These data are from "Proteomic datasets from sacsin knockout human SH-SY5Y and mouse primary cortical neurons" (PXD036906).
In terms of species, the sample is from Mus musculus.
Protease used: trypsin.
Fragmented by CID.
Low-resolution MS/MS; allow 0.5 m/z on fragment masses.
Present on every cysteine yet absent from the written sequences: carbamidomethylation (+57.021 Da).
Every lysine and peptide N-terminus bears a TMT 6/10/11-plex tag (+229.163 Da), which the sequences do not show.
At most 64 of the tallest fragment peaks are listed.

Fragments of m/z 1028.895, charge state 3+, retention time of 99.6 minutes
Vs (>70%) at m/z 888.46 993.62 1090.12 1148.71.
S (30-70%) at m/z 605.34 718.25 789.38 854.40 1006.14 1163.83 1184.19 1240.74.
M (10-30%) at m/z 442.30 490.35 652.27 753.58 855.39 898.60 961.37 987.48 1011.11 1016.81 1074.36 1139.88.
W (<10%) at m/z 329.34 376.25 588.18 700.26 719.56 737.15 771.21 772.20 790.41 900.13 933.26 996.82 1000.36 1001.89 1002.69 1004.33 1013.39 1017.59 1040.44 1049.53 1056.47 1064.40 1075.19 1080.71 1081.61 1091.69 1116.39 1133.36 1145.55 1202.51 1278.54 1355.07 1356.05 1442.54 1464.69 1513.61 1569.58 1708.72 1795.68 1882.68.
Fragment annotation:
1090.12  b20-H2O^2+
888.46  y6
1148.71  b21^2+
789.38  y5
1184.19  b22^2+
605.34  y3
854.40  b6
1240.74  b23^2+
1006.14  b18^2+
718.25  y4
1163.83  b9
442.30  b2
1074.36  y8
490.35  y2
652.27  b4
855.39  b6 iso1
753.58  y13^2+ or b5
961.37  y17^2+ or b17-H2O^2+
1011.11  y18^2+
898.60  b15^2+
987.48  y7
1708.72  b14
588.18  y3-NH3
1001.89  y18-H2O^2+
1464.69  b12
1040.44  b19-H2O^2+
1049.53  b19^2+
376.25  y1
1075.19  y8 iso1
1056.47  y8-H2O
1278.54  b10
1795.68  b15
1355.07  b25^2+
1202.51  y10
700.26  y4-H2O
1145.55  y9
329.34  b1
Proposed sequence: VLPLTTPLVDGEDESSGASVVAIDNK
Posterior probability: 99%
Alternatives: none
PTMs: only the fixed ones
Calculated mass: 3083.6644 Da
Share of listed intensity explained: 77%
Backbone bonds with an ion: 20 of 25
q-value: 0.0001
Species: Mus musculus
Measured neutral mass: 3083.663 Da